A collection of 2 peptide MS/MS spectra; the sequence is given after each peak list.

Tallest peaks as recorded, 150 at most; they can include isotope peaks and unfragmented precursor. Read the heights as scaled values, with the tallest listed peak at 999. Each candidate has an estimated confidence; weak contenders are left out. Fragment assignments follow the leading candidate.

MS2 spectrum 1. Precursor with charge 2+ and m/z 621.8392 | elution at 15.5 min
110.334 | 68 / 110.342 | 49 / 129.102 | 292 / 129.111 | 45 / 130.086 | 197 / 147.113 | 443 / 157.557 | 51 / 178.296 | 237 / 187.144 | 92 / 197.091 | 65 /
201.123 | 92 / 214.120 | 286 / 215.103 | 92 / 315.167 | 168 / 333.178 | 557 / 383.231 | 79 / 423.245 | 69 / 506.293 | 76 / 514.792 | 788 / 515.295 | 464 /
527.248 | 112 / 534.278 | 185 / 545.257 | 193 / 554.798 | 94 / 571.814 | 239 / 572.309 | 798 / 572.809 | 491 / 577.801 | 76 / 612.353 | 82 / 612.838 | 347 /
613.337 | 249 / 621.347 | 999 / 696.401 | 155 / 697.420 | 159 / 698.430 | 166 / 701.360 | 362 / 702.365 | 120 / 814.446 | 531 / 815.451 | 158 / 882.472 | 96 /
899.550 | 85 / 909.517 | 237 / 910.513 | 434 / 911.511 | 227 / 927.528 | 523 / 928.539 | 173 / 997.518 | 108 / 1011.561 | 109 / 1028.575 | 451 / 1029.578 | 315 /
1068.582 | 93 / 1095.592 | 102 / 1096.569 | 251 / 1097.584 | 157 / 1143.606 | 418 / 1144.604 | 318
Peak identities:
147.113 → y1 +K
333.178 → y3 +GE
545.257 → y5 +PD
701.360 → y6 +R
814.446 → y7 +I
927.528 → y8 +L
1028.575 → y9 +T
514.792 → y9^2
1143.606 → y10 +N(+0.98)
572.309 → y10^2
215.103 → b2 +VN(+0.98)
698.430 → b6
910.513 → b8 +PD
1096.569 → b10 +GE
129.102 → y1-H2O
130.086 → y1-NH3
315.167 → y3-H2O
527.248 → y5-H2O
909.517 → y8-H2O
1011.561 → y9-NH3
197.091 → b2-H2O
612.838 → parent-H2O^2
515.295 → y9^2 M+1
572.809 → y10^2 M+1
613.337 → parent-H2O^2 M+1
702.365 → y6 M+1
815.451 → y7 M+1
911.511 → b8 M+1
928.539 → y8 M+1
1029.578 → y9 M+1
1144.604 → y10 M+1
Candidates:
1. VN(+0.98)TLIRPDGEK	0.99
Mass error: +1.8 ppm
Bonds covered: 8 of 10

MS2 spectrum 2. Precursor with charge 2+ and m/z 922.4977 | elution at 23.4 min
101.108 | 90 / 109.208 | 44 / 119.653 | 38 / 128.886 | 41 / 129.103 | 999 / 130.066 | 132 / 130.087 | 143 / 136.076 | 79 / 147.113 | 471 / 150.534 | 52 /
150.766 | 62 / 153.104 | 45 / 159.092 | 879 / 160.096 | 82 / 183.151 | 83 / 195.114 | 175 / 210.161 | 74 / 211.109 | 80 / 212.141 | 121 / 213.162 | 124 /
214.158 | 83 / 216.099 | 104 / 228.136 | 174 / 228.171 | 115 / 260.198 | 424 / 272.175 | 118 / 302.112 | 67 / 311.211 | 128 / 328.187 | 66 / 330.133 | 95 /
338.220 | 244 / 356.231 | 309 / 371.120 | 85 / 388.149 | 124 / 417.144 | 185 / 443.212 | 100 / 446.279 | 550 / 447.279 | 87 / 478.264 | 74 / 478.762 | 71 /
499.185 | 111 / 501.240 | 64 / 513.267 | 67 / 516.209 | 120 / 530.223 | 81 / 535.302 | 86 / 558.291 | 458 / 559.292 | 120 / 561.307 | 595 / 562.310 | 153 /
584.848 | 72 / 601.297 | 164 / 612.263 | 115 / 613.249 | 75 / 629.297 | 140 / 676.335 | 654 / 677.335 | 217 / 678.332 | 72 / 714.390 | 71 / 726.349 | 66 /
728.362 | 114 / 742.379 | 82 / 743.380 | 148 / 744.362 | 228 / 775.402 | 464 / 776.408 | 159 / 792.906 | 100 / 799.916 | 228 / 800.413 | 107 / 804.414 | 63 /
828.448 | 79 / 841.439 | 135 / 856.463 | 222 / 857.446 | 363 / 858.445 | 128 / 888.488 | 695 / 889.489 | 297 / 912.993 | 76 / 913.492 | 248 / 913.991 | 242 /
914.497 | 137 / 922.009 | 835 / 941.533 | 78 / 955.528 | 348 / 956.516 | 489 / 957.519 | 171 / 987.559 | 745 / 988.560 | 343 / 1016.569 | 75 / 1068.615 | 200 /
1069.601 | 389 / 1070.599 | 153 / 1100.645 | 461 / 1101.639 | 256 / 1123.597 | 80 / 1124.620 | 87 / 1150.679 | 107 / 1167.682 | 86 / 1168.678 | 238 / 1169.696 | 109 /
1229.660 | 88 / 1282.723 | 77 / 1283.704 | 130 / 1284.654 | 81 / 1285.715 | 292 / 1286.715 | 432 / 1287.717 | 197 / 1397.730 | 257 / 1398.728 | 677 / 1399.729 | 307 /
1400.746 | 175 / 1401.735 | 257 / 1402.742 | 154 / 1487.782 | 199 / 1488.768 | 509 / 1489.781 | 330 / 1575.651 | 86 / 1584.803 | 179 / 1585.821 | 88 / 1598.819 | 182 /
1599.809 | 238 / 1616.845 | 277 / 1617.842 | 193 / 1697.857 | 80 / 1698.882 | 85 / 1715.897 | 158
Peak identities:
147.113 → y1 +K
260.198 → y2 +I
446.279 → y3 +W
561.307 → y4 +D
676.335 → y5 +D
775.402 → y6 +V
888.488 → y7 +L
987.559 → y8 +V
1100.645 → y9 +I
1286.715 → y11 +GQ(+0.98)
1401.735 → y12 +D
1488.768 → y13 +S
1616.845 → y14 +Q
1715.897 → y15 +V
228.171 → b2 +KV
356.231 → b3 +Q
558.291 → b5 +SD
744.362 → b7 +GQ(+0.98)
857.446 → b8 +I
956.516 → b9 +V
1069.601 → b10 +L
535.302 → b10^2
1168.678 → b11 +V
1283.704 → b12 +D
1398.728 → b13 +D
1584.803 → b14 +W
792.906 → b14^2
129.103 → y1-H2O
130.087 → y1-NH3
1598.819 → y14-H2O
1599.809 → y14-NH3
799.916 → y14-H2O^2
1698.882 → y15-NH3
210.161 → b2-H2O
338.220 → b3-H2O
726.349 → b7-H2O
101.108 → a1
913.492 → parent-H2O^2
213.162 → int IV
216.099 → int QS
228.136 → int VQ
328.187 → int LVD
330.133 → int VDD
388.149 → int QSDG
417.144 → int DDW
516.209 → int VDDW
159.092 → immonium W
160.096 → immonium W M+1
447.279 → y3 M+1
559.292 → b5 M+1
562.310 → y4 M+1
677.335 → y5 M+1
776.408 → y6 M+1
800.413 → y14-H2O^2 M+1
858.445 → b8 M+1
889.489 → y7 M+1
913.991 → parent-H2O^2 M+1
914.497 → parent-H2O^2 M+2
957.519 → b9 M+1
988.560 → y8 M+1
1070.599 → b10 M+1
1101.639 → y9 M+1
1287.717 → y11 M+1
1399.729 → b13 M+1
1402.742 → y12 M+1
1489.781 → y13 M+1
1617.842 → y14 M+1
Candidates:
1. KVQSDGQ(+0.98)IVLVDDWIK	0.98
Mass error: +4.4 ppm
Bonds covered: 14 of 15

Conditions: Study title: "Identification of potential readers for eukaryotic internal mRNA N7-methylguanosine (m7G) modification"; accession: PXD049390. Sample species: Homo sapiens. Streptavidin bead pull-downs eluted in LDS buffer, short SDS-PAGE cut into 10 bands, in-gel trypsin digestion; nanoLC-MS/MS (NanoAcquity, Luna C18) on Orbitrap Fusion Lumos, data-dependent acquisition. The digest was prepared with trypsin. Measurements were performed with Orbitrap Fusion Lumos as the instrument.